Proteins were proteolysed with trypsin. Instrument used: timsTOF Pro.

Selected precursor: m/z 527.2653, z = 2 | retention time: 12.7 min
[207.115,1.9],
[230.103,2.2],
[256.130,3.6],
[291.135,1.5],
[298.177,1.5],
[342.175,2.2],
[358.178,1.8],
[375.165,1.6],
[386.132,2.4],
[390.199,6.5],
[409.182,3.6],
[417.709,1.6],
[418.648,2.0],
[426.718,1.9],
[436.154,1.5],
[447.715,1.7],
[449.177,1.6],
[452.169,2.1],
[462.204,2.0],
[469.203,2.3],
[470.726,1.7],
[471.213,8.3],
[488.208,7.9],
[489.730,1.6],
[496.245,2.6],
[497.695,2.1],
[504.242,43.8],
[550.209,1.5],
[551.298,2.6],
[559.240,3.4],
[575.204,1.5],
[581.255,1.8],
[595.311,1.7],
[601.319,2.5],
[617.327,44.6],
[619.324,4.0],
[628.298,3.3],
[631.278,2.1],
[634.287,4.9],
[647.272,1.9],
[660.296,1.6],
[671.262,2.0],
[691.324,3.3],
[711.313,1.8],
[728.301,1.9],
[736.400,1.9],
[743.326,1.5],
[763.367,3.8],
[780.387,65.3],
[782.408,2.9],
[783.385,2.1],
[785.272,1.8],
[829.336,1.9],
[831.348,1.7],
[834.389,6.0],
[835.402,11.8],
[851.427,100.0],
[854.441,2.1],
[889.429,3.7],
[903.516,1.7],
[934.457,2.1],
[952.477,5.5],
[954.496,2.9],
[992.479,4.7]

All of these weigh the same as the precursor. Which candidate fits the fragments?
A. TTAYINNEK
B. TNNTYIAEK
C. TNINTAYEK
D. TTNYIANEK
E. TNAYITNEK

Choice A (TTAYINNEK).

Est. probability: 99%
Ion assignments:
256.130	b_3-H2O
342.175	internal INN
390.199	y_3
504.242	y_4
617.327	y_5
763.367	y_6-NH3
780.387	y_6
851.427	y_7
934.457	y_8-H2O
952.477	y_8